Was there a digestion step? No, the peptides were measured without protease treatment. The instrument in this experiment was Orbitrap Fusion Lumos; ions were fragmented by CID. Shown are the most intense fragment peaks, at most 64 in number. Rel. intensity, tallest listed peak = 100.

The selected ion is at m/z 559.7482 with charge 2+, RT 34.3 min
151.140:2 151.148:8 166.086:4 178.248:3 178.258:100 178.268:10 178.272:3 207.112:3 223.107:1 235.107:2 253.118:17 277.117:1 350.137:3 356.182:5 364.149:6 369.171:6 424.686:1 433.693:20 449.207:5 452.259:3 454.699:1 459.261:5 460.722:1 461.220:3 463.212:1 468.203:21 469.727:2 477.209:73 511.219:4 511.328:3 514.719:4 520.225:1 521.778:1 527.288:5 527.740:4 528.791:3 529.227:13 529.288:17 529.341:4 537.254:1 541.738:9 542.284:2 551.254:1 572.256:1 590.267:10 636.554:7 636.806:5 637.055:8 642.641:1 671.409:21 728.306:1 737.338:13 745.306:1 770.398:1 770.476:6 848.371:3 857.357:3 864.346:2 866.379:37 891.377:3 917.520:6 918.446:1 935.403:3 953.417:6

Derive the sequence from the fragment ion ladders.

Converting the precursor at m/z 559.7482 (2+) to neutral mass gives 1117.482 Da.

Start at 19.018 (water plus a proton) and follow the y series from the C-terminus:
y1 166.086: +147.068 = F
y2 253.118: +87.032 = S
y4 529.227: +276.109 = possibly E + F (order not shown)
y6 745.306: +216.079 = possibly C + L/I, or D + T, or E + S (order not shown)
Last y ion to MH+: 373.18 = a stretch that the mass alone does not identify

The b ions, taken from the N-terminus, build up from a proton (1.007):
b(n) 461.220: +460.213 = a stretch that the mass alone does not identify
b(n) 590.267: +129.047 = E
b(n) 737.338: +147.071 = F
b(n) 866.379: +129.041 = E
b(n) 953.417: +87.038 = S
What remains between the final b ion and the whole peptide (MH+, less water)? 147.06 = F

Given the precursor mass, the b ion at 461.220 and the y ion at 745.306 break bonds that are 87.03 apart: S

From these steps alone: [373.18 Da]SEFESF.

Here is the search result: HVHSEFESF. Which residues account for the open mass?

- HVH: calculated 373.186, observed 373.18
Total: 1117.483 Da calculated, 1117.482 Da from the precursor.

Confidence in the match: firm
Marked peaks:
166.09,y1
253.12,y2
529.23,y4
745.31,y6
461.22,b4
590.27,b5
737.34,b6
369.17,b6++
866.38,b7
433.69,b7++
953.42,b8
477.21,b8++
235.11,y2-H2O
364.15,y3-H2O
511.22,y4-H2O
864.35,y7-H2O
356.18,b3-H2O
572.26,b5-H2O
848.37,b7-H2O
424.69,b7-H2O++
935.40,b8-H2O
468.20,b8-H2O++
277.12,int(EF)